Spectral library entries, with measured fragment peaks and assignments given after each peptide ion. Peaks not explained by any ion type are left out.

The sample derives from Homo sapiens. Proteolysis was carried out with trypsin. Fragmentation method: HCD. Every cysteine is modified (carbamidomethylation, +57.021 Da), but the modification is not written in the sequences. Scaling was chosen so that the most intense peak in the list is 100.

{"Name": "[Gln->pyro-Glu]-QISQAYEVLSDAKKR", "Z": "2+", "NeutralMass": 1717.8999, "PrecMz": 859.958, "mz_array": [136.076, 175.119, 198.088, 216.099, 303.216, 311.172, 329.185, 422.205, 431.313, 440.215, 502.347, 511.254, 604.838, 617.375, 640.365, 674.318, 704.406, 747.899, 803.364, 817.494, 850.952, 916.558, 1045.611, 1208.678], "intensity_array": [15, 27, 15, 11, 7, 9, 12, 9, 8, 45, 23, 100, 28, 9, 8, 26, 45, 24, 12, 59, 26, 46, 58, 62], "ann": ["imm Y", "y(1)", "int(SQ-H2O)", "int(SQ)", "y(2)", "int(ISQ-H2O)", "int(ISQ)", "b(4)-H2O", "y(3)", "b(4)", "y(4)", "b(5)", "y(10) 2+", "y(5)", "y(11) 2+", "b(6)", "y(6)", "y(13) 2+", "b(7)", "y(7)", "precursor-H2O 2+", "y(8)", "y(9)", "y(10)"]}
Match confidence: 99%

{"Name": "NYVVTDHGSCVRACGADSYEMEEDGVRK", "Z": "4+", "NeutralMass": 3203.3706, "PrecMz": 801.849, "mz_array": [147.112, 171.149, 195.088, 199.144, 230.155, 250.118, 261.089, 278.113, 293.113, 303.214, 354.139, 360.153, 377.181, 407.706, 416.710, 459.303, 476.247, 482.231, 537.749, 574.329, 685.365, 703.373, 793.340, 814.403, 832.415, 838.357, 874.382, 876.695, 910.384, 923.381, 931.897, 943.411, 963.455, 966.414, 975.414, 1047.943, 1048.442, 1056.945, 1074.484, 1092.497, 1107.469, 1121.466, 1186.978, 1188.496, 1342.587], "intensity_array": [5, 6, 7, 6, 8, 100, 12, 70, 8, 8, 6, 6, 72, 9, 7, 64, 8, 14, 6, 37, 11, 60, 19, 12, 72, 27, 6, 10, 29, 5, 28, 40, 64, 27, 42, 9, 13, 24, 9, 32, 6, 55, 9, 26, 13], "ann": ["y(1)", "int(VV-CO)", "int(HG)", "int(VV)", "y(4) 2+", "a(2)", "b(2)-NH3", "b(2)", "int(YE)", "y(2)", "int(TDH)", "b(3)-NH3", "b(3)", "y(7)-H2O 2+", "y(7) 2+", "y(4)", "b(4)", "y(8) 2+", "y(9)-H2O 2+", "y(5)", "y(6)-H2O", "y(6)", "y(14) 2+", "y(7)-H2O", "y(7)", "y(22) 3+", "b(16) 2+", "y(23) 3+", "y(24) 3+", "b(17)-NH3 2+", "b(17) 2+", "y(25) 3+", "y(8)", "b(18)-H2O 2+", "b(18) 2+", "b(19)-H2O 2+", "b(19)-H2O 2+ M+1", "b(19) 2+", "y(9)-H2O", "y(9)", "y(19)-H2O 2+", "b(20) 2+", "b(21) 2+", "y(21) 2+", "y(11)"]}
Match confidence: 99%